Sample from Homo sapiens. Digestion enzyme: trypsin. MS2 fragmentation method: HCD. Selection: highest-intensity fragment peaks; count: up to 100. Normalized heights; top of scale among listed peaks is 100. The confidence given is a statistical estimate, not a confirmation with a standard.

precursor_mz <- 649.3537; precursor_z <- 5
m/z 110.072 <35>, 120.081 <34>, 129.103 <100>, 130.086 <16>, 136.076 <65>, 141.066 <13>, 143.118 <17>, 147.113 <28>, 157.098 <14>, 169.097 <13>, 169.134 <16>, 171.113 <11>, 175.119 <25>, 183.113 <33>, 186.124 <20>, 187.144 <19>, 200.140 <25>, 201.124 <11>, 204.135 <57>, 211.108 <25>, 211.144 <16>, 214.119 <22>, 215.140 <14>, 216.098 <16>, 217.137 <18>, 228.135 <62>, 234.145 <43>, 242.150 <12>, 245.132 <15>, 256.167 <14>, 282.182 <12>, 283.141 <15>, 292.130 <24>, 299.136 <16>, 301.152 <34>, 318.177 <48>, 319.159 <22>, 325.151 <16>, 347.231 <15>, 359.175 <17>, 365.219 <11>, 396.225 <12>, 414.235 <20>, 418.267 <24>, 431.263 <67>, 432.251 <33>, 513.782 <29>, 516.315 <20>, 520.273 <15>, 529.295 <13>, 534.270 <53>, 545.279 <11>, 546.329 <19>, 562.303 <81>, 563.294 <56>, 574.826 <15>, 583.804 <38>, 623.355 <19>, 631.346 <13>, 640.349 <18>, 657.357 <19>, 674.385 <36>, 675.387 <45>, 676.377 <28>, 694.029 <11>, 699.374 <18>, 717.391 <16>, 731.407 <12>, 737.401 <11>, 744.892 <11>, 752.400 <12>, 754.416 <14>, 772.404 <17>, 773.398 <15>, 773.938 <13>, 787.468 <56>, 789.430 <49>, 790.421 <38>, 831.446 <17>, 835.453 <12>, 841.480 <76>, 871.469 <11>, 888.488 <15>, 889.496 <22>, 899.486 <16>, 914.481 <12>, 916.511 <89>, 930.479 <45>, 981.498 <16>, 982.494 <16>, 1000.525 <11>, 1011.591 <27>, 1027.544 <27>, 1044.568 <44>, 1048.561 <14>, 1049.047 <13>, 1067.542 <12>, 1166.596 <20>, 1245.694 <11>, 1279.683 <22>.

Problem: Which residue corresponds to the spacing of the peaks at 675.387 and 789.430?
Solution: It works out to 114.043, which fits asparagine (N) (residue mass 114.043).

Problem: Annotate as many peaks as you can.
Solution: 147.113 = y(1) +K, 204.135 = y(2) +G, 318.177 = y(3) +N, 431.263 = y(4) +L, 562.303 = y(5) +M, 675.387 = y(6) +L, 789.430 = y(7) +N, 186.124 = b(2) +KG, 930.479 = b(8), 1067.542 = b(9) +H, 534.270 = b(9)²⁺, 1166.596 = b(10) +V, 583.804 = b(10)²⁺, 1279.683 = b(11) +I, 640.349 = b(11)²⁺, 835.453 = b(14)²⁺ +KVY, 899.486 = b(15)²⁺ +Q, 129.103 = y(1)-H2O, 130.086 = y(1)-NH3, 301.152 = y(3)-NH3, 414.235 = y(4)-NH3, 545.279 = y(5)-NH3, 772.404 = y(7)-NH3, 871.469 = y(8)-NH3, 169.097 = b(2)-NH3, 282.182 = b(3)-NH3, 631.346 = b(11)-H2O²⁺, 1048.561 = b(18)-H2O²⁺, 1049.047 = b(18)-NH3²⁺, 359.175 = int NLM, 110.072 = imm H, 120.081 = imm F, 136.076 = imm Y

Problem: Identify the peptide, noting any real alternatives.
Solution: KGIYSFSFHVIKVYQSQTIQVNLMLNGK
Probability correct: 0.99

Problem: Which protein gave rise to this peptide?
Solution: Cerebellin-4 (CBLN4, Q9NTU7), residues 117 to 144.

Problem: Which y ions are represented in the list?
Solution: y1, y2, y3, y4, y5, y6 and y7.

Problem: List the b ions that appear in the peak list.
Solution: b2, b8, b9, b10, b11, b14 and b15.

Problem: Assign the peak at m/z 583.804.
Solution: At m/z 583.804: b(10)²⁺, corresponding to the first 10 residues (KGIYSFSFHV), charge 2+.